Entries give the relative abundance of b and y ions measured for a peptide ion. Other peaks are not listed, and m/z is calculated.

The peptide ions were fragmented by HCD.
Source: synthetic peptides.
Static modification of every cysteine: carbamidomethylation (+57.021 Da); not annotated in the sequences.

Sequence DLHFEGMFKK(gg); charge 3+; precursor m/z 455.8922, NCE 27
229.118, 12 (b2); 261.156, 15 (y1)
321.648, 7 (b5²⁺); 334.183, 10 (y4²⁺)
366.177, 68 (b3); 389.251, 16 (y2)
513.246, 29 (b4); 536.319, 25 (y3)
569.279, 19 (y8²⁺); 642.288, 28 (b5)
667.360, 38 (y4); 699.310, 100 (b6)
724.381, 11 (y5); 830.350, 30 (b7)
977.419, 10 (b8); 1000.492, 4 (y7)
1105.514, 5 (b9)

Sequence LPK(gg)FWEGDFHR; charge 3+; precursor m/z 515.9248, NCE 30
156.593, 4 (y2²⁺); 175.119, 18 (y1)
211.144, 6 (b2); 230.127, 19 (y3²⁺)
287.640, 6 (y4²⁺); 312.178, 15 (y2)
316.151, 25 (y5²⁺); 380.672, 4 (y6²⁺)
393.719, 5 (b5²⁺); 453.282, 9 (b3)
458.240, 4 (b6²⁺); 459.246, 39 (y3)
547.246, 3 (y8²⁺); 574.273, 19 (y4)
600.350, 12 (b4); 631.295, 100 (y5)
668.315, 16 (y9²⁺); 716.841, 76 (y10²⁺)
760.337, 36 (y6); 786.430, 21 (b5)
915.472, 7 (b6); 946.417, 15 (y7)
1087.521, 4 (b8); 1093.485, 15 (y8)

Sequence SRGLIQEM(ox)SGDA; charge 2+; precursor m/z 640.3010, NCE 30
205.082, 25 (y2); 244.140, 7 (b2)
262.103, 10 (y3); 328.198, 6 (b6²⁺)
349.135, 20 (y4); 392.719, 13 (b7²⁺)
414.246, 30 (b4); 466.237, 12 (b8²⁺)
496.171, 14 (y5); 527.330, 100 (b5)
538.264, 7 (b10²⁺); 595.777, 23 (b11²⁺)
655.389, 75 (b6); 753.272, 7 (y7)
784.431, 48 (b7); 931.467, 38 (b8)
1018.499, 17 (b9); 1075.520, 9 (b10)

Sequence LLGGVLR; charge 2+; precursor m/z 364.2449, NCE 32
175.119, 14 (y1); 227.175, 4 (b2)
288.203, 2 (y2); 444.293, 5 (y4)
501.314, 100 (y5); 614.398, 29 (y6)

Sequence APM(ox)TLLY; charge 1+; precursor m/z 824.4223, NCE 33
169.097, 21 (b2); 295.165, 18 (y2)
316.133, 21 (b3); 417.180, 100 (b4)
530.264, 97 (b5); 643.348, 42 (b6)
753.385, 10 (y6)

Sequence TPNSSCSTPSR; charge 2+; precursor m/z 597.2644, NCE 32
175.119, 5 (y1); 199.108, 24 (b2)
262.151, 2 (y2); 313.151, 5 (b3)
354.161, 2 (y6²⁺); 359.204, 27 (y3)
397.677, 1 (y7²⁺); 400.183, 7 (b4)
441.193, 2 (y8²⁺); 460.251, 9 (y4)
487.215, 3 (b5); 498.214, 5 (y9²⁺)
546.741, 100 (y10²⁺); 647.245, 1 (b6)
707.314, 27 (y6); 734.277, 1 (b7)
794.346, 35 (y7); 835.325, 1 (b8)
881.378, 44 (y8); 995.421, 46 (y9)
1092.474, 4 (y10)

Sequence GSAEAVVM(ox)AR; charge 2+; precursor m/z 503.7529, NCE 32
145.061, 9 (b2); 175.119, 8 (y1)
216.098, 8 (b3); 246.156, 11 (y2)
296.168, 3 (y5²⁺); 331.686, 2 (y6²⁺)
345.140, 11 (b4); 393.191, 26 (y3)
416.178, 9 (b5); 475.242, 2 (y9²⁺)
492.260, 86 (y4); 515.246, 3 (b6)
591.328, 73 (y5); 662.365, 100 (y6)
791.408, 32 (y7); 862.445, 9 (y8)

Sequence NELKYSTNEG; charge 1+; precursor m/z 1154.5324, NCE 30
244.093, 100 (b2); 357.177, 81 (b3)
485.272, 9 (b4); 648.335, 70 (b5)
735.367, 18 (b6); 798.363, 36 (y7)
836.415, 10 (b7); 911.447, 14 (y8)
950.458, 11 (b8); 1079.500, 8 (b9)

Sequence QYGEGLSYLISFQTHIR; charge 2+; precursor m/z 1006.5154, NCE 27
175.119, 10 (y1); 288.203, 11 (y2)
292.129, 9 (b2); 425.262, 12 (y3)
478.193, 9 (b4); 526.310, 12 (y4)
557.822, 3 (y9²⁺); 648.299, 4 (b6)
654.368, 17 (y5); 682.870, 10 (y11²⁺)
767.922, 5 (y13²⁺); 801.437, 24 (y6)
832.444, 3 (y14²⁺); 860.954, 20 (y15²⁺)
888.469, 100 (y7); 942.486, 11 (y16²⁺)
1001.553, 64 (y8); 1011.478, 10 (b9)
1114.637, 63 (y9); 1124.562, 5 (b10)
1277.700, 45 (y10); 1358.663, 9 (b12)
1364.732, 80 (y11); 1477.816, 9 (y12)
1534.838, 29 (y13); 1720.902, 20 (y15)

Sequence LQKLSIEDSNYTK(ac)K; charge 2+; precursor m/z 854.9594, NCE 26
147.113, 5 (y1); 242.150, 42 (b2)
317.218, 15 (y2); 370.245, 19 (b3)
418.266, 10 (y3); 483.329, 39 (b4)
570.361, 13 (b5); 581.329, 3 (y4)
683.445, 16 (b6); 734.388, 100 (y12²⁺)
782.404, 19 (y6); 798.417, 12 (y13²⁺)
897.431, 22 (y7); 927.515, 5 (b8)
1026.474, 49 (y8); 1139.558, 37 (y9)
1226.590, 98 (y10); 1339.674, 57 (y11)
1467.769, 25 (y12)

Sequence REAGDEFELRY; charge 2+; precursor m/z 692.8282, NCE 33
182.081, 15 (y1); 286.151, 12 (b2)
338.182, 8 (y2); 451.266, 88 (y3)
529.237, 81 (b5); 580.309, 4 (y4)
602.291, 54 (b10²⁺); 658.279, 42 (b6)
727.377, 23 (y5); 805.348, 27 (b7)
856.420, 54 (y6); 934.390, 100 (b8)
1028.468, 8 (y8); 1047.474, 19 (b9)
1099.505, 23 (y9); 1228.548, 15 (y10)

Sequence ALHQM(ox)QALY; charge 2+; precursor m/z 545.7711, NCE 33
182.081, 69 (y1); 185.128, 6 (b2)
295.165, 25 (y2); 299.144, 8 (b5²⁺)
322.187, 13 (b3); 363.174, 35 (b6²⁺)
398.692, 26 (b7²⁺); 450.246, 17 (b4)
597.281, 19 (b5); 725.340, 53 (b6)
796.377, 100 (b7); 909.461, 21 (b8)

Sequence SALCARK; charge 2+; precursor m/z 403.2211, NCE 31
147.113, 6 (y1); 159.076, 32 (b2)
267.644, 13 (y4²⁺); 272.160, 4 (b3)
303.214, 3 (y2); 324.187, 43 (y5²⁺)
359.705, 17 (y6²⁺); 374.251, 25 (y3)
534.282, 100 (y4); 647.366, 74 (y5)
659.329, 2 (b6); 718.403, 6 (y6)

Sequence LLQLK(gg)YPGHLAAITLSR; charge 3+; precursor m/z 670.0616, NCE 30
175.119, 10 (y1); 227.175, 41 (b2)
262.151, 5 (y2); 295.187, 2 (y5²⁺)
355.234, 53 (b3); 375.235, 5 (y3)
468.318, 5 (b4); 476.283, 25 (y4)
491.296, 19 (y9²⁺); 514.300, 2 (b8²⁺)
519.806, 10 (y10²⁺); 568.333, 79 (y11²⁺)
582.830, 7 (b9²⁺); 649.864, 86 (y12²⁺)
660.404, 39 (y6); 710.456, 7 (b5)
731.441, 83 (y7); 770.933, 88 (y13²⁺)
817.475, 3 (b14²⁺); 827.475, 100 (y14²⁺)
844.525, 45 (y8); 873.519, 7 (b6)
891.505, 52 (y15²⁺); 948.047, 14 (y16²⁺)
981.584, 9 (y9); 1038.605, 8 (y10)
1135.658, 86 (y11); 1298.722, 23 (y12)